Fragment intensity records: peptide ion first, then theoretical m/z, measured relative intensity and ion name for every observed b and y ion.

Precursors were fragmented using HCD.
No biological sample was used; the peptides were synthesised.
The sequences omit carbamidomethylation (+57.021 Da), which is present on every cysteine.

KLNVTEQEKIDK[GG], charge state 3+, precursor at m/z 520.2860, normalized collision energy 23
242.19|2.0 (b2)
261.16|26.0 (y1)
278.68|4.0 (b5 2+)
356.23|3.0 (b3)
376.18|10.0 (y2)
407.23|6.0 (b7 2+)
437.74|8.0 (y6 2+)
455.30|12.0 (b4)
471.75|6.0 (b8 2+)
489.27|10.0 (y3)
502.26|4.0 (y7 2+)
535.80|6.0 (b9 2+)
552.78|6.0 (y8 2+)
556.35|9.0 (b5)
592.34|20.0 (b10 2+)
602.31|4.0 (y9 2+)
617.36|10.0 (y4)
649.85|100.0 (b11 2+)
659.34|34.0 (y10 2+)
685.39|17.0 (b6)
715.88|15.0 (y11 2+)
746.40|15.0 (y5)
813.45|5.0 (b7)
874.46|6.0 (y6)
942.49|6.0 (b8)
1003.51|3.0 (y7)

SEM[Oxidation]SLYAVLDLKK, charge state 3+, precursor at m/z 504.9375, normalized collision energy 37
147.11|32.0 (y1)
194.65|2.0 (y3 2+)
217.08|32.0 (b2)
252.16|2.0 (y4 2+)
275.21|57.0 (y2)
308.71|9.0 (y5 2+)
364.12|24.0 (b3)
388.29|57.0 (y3)
451.15|21.0 (b4)
475.29|6.0 (y8 2+)
503.32|72.0 (y4)
564.23|17.0 (b5)
575.35|2.0 (y10 2+)
616.40|100.0 (y5)
715.47|54.0 (y6)
727.30|9.0 (b6)
786.51|54.0 (y7)
798.33|5.0 (b7)
949.57|34.0 (y8)
1062.66|6.0 (y9)
1149.69|4.0 (y10)

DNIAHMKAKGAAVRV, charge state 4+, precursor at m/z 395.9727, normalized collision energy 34
118.09|22.0 (y1)
222.65|1.0 (y4 2+)
230.08|33.0 (b2)
258.17|2.0 (y5 2+)
274.19|18.0 (y2)
286.68|2.0 (y6 2+)
344.21|3.0 (y10 3+)
350.73|12.0 (y7 2+)
373.26|26.0 (y3)
386.25|11.0 (y8 2+)
389.90|92.0 (y11 3+)
413.58|91.0 (y12 3+)
444.29|44.0 (y4)
450.29|22.0 (y9 2+)
451.27|17.0 (y13 3+)
489.29|2.0 (y14 3+)
515.33|20.0 (y5)
515.81|53.0 (y10 2+)
572.35|100.0 (y6)
584.34|32.0 (y11 2+)
619.86|25.0 (y12 2+)
700.45|16.0 (y7)
771.48|18.0 (y8)
899.58|8.0 (y9)
1030.62|3.0 (y10)